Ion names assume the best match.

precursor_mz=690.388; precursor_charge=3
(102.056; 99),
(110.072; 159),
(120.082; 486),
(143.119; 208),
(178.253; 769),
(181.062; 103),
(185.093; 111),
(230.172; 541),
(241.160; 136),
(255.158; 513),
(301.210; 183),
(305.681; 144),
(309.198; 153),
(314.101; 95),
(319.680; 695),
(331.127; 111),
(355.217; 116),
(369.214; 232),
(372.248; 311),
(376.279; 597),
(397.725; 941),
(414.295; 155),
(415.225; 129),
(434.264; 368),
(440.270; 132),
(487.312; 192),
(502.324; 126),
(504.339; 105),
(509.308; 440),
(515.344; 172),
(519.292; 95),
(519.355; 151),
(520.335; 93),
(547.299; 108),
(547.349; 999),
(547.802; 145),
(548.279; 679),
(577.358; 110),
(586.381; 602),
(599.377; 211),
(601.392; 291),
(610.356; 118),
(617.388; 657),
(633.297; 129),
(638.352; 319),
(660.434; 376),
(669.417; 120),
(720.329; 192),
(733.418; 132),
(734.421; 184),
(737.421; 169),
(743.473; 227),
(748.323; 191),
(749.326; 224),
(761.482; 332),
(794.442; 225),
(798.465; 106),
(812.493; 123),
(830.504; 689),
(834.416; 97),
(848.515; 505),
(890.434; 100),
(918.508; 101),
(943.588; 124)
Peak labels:
376.279,y1 +K[TMT6plex]
504.339,y2 +Q
617.388,y3 +P[Oxidation]
309.198,y3(2+)
434.264,b2 +[TMT6plex]-GF
547.349,b3 +I
660.434,b4 +I
761.482,b5 +T
848.515,b6 +S
487.312,y2-17
599.377,y3-18
743.473,b5-18
830.504,b6-18
943.588,b7-18
519.355,a3
120.082,imm(F)
230.172,whole tag
Rank 1: [TMT6plex]-GFIITSIFDNDP[Oxidation]QK[TMT6plex]
Probability correct: 75%
Also possible: anything else - 25%

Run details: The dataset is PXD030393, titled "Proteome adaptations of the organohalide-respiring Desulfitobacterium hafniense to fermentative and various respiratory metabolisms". The sample derives from Desulfitobacterium hafniense DCB-2. Conditions of this sample: strain: DCB-2; material: cells; extract: OFF-Gel peptide fraction; fraction: 02. The proteins were cleaved with trypsin. Recorded with HCD fragmentation (instrument: Orbitrap Fusion Lumos).